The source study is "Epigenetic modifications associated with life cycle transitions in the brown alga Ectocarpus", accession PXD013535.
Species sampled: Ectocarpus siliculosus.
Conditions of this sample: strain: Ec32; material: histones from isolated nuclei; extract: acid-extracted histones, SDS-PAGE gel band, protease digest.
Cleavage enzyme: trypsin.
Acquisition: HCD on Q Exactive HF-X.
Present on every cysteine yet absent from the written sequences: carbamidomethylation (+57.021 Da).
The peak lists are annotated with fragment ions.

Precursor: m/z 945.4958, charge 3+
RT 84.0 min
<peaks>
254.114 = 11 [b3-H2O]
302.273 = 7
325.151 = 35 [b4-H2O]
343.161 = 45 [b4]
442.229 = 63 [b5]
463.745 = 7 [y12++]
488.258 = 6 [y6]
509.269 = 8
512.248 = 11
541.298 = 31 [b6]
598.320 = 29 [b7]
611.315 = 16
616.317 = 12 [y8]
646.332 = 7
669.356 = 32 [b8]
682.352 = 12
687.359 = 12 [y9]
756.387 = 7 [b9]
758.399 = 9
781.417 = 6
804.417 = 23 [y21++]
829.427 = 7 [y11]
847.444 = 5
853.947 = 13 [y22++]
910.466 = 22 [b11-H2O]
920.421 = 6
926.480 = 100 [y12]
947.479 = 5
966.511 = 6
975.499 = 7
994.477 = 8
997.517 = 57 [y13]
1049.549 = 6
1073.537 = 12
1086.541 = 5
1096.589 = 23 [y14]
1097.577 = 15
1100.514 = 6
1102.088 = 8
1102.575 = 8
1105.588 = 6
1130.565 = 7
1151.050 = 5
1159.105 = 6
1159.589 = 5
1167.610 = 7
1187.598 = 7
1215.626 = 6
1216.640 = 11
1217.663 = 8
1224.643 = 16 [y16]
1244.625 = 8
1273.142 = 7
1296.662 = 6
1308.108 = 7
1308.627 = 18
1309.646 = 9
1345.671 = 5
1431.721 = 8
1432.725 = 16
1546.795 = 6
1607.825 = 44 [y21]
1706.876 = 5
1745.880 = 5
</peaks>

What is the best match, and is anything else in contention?
[Acetyl]-AASAVVGASTASIVPTGGAGAVAPAAAGAGAGGAR (firm, 99%)

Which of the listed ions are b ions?
b4, b5, b6, b7, b8 and b9.